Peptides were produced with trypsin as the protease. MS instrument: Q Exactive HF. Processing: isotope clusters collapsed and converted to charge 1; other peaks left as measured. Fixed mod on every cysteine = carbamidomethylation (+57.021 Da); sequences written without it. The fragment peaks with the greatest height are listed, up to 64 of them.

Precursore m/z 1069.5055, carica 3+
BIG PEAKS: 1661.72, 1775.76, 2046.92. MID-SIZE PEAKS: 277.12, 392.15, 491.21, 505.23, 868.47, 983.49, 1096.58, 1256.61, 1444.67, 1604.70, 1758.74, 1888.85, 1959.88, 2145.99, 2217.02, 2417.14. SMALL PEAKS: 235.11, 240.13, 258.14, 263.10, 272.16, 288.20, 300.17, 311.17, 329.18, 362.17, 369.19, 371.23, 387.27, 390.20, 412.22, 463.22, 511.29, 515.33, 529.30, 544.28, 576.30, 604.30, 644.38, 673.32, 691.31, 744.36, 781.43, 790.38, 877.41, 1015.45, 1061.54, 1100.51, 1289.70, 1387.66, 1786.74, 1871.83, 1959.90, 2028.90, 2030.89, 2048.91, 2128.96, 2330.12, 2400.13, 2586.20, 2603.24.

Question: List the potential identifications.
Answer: VDFELWSLAVSAINGCGMCLDSHEQVLR (prob. 99%)

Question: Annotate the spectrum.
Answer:
m/z 288.20: y2
m/z 387.27: y3
m/z 515.33: y4
m/z 644.38: y5
m/z 781.43: y6
m/z 868.47: y7
m/z 983.49: y8
m/z 1096.58: y9
m/z 1256.61: y10
m/z 1387.66: y11
m/z 1444.67: y12
m/z 1604.70: y13
m/z 1661.72: y14
m/z 1775.76: y15
m/z 1888.85: y16
m/z 1959.88: y17
m/z 2046.92: y18
m/z 2145.99: y19
m/z 2217.02: y20
m/z 2330.12: y21
m/z 2417.14: y22
m/z 2603.24: y23
m/z 362.17: b3
m/z 491.21: b4
m/z 604.30: b5
m/z 790.38: b6
m/z 877.41: b7
m/z 1758.74: y15-NH3
m/z 1871.83: y16-NH3
m/z 2028.90: y18-H2O
m/z 1015.45: y18-NH3²⁺
m/z 2128.96: y19-NH3
m/z 1100.51: y20-NH3²⁺
m/z 2400.13: y22-NH3
m/z 2586.20: y23-NH3
m/z 463.22: a4
m/z 235.11: internal DF-CO
m/z 240.13: internal AVS-H2O
m/z 258.14: internal AVS
m/z 263.10: internal DF
m/z 272.16: internal SLA
m/z 277.12: internal FE
m/z 300.17: internal LW
m/z 329.18: internal AVSA
m/z 371.23: internal SLAV
m/z 390.20: internal FEL
m/z 392.15: internal DFE
m/z 505.23: internal DFEL

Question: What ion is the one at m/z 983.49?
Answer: The ion observed at m/z 983.49 is y8. It represents the last 8 residues (DSHEQVLR), charge 1+.